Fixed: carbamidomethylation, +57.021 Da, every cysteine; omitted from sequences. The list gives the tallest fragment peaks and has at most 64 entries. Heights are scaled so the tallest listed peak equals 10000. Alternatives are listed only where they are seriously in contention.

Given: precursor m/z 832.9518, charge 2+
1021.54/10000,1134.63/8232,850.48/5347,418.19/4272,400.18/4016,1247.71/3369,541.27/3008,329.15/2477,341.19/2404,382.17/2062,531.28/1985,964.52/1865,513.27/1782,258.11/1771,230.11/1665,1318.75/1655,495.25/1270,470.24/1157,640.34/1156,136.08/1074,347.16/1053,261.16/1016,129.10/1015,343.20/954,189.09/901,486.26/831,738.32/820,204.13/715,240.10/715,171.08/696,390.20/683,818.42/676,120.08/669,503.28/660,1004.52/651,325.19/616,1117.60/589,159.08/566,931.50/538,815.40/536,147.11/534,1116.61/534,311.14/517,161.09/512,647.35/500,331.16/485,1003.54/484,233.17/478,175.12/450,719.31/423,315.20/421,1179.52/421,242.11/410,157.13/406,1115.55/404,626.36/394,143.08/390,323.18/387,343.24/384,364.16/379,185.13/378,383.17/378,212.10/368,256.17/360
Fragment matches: 147.11 (y1), 204.13 (y2), 341.19 (y3), 470.24 (y4), 541.27 (y5), 640.34 (y6), 850.48 (y8), 964.52 (y9), 1021.54 (y10), 1134.63 (y11), 1247.71 (y12), 1318.75 (y13), 189.09 (b2), 347.16 (b4), 418.19 (b5), 531.28 (b6), 129.10 (y1-18), 323.18 (y3-18), 1003.54 (y10-18), 1004.52 (y10-17), 1116.61 (y11-18), 1117.60 (y11-17), 171.08 (b2-18), 258.11 (b3-18), 329.15 (b4-18), 400.18 (b5-18), 513.27 (b6-18), 626.36 (b7-18), 161.09 (a2), 390.20 (a5), 503.28 (a6), 143.08 (internal AA), 157.13 (internal AI-28), 159.08 (internal SA), 185.13 (internal AI), 212.10 (internal NP), 230.11 (internal SAA), 256.17 (internal AAI), 325.19 (internal NPL), 331.16 (internal TSAA), 343.20 (internal SAAI), 647.35 (internal PLVAEH)
Possible sequences:
#1 STSAAILGNPLVAEHGK, probability 99%
Modified residues: none
Cleavages seen: 13 of 16
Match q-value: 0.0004
Source protein: Ba1 globin, like (hbba1, A0A8C4DPK7)
Position in protein: 50-66
Organism: Dicentrarchus labrax
Residues the ladder does not order: S1-T2, S3-A4, P10-L11

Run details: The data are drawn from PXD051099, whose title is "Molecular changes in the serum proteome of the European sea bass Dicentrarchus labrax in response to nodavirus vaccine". Material from Dicentrarchus labrax was analysed. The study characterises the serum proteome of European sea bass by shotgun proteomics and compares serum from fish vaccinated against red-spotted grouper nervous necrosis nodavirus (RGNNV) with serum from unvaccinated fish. Sample details: material: blood serum. Digested with trypsin. Acquisition was done on Orbitrap Exploris 480.